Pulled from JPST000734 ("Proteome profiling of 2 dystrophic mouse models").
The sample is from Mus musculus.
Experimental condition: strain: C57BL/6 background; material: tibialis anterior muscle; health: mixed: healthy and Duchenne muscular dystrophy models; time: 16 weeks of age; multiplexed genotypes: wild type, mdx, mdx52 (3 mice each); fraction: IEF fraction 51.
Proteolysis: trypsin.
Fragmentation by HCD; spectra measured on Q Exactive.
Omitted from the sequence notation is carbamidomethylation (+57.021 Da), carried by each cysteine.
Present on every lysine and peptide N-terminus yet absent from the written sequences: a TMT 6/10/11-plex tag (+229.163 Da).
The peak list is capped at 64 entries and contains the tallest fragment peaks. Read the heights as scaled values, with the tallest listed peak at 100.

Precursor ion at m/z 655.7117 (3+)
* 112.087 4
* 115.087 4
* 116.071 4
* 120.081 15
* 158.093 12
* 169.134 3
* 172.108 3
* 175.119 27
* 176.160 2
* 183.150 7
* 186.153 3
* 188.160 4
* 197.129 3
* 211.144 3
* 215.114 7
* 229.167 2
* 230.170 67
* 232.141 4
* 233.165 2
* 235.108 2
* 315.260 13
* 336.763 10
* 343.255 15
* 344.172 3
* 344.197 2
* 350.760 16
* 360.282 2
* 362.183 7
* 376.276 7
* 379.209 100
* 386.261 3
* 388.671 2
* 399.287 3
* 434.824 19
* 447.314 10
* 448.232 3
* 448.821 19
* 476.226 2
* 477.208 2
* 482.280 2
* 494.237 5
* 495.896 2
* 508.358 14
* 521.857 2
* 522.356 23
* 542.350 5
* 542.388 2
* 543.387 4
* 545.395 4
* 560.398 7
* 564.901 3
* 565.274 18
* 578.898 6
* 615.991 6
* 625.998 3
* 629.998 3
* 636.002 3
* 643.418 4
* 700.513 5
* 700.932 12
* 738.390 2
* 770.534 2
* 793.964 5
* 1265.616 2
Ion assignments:
112.087  immonium R-NH3
120.081  immonium F
158.093  y1-NH3
169.134  PV-CO internal
175.119  y1
197.129  PV internal
215.114  y2-NH3
230.170  cleaved tag
232.141  y2
315.260  a1
343.255  b1
344.197  PVF internal
350.760  b2^2+
362.183  y3-NH3
379.209  y3
399.287  b3^2+
448.821  b4^2+
476.226  y4-H2O
477.208  y4-NH3
494.237  y4
522.356  b5^2+
565.274  y5
578.898  b6^2+
643.418  b7^2+
700.513  b2
700.932  b8^2+
793.964  b10^2+
1265.616  y11
Best match: IKPVFIEDAN[Deamidated]FGR (99%)
Modified residues: deamidation on N10 | Mass error: -0.2 ppm | Bond coverage: 12 of 12 | From protein: Voltage-dependent calcium channel subunit alpha-2/delta-1 (Cacna2d1, O08532) | Organism: Mus musculus | Neutral mass: 1964.113 Da | Residues whose order the peaks leave open: none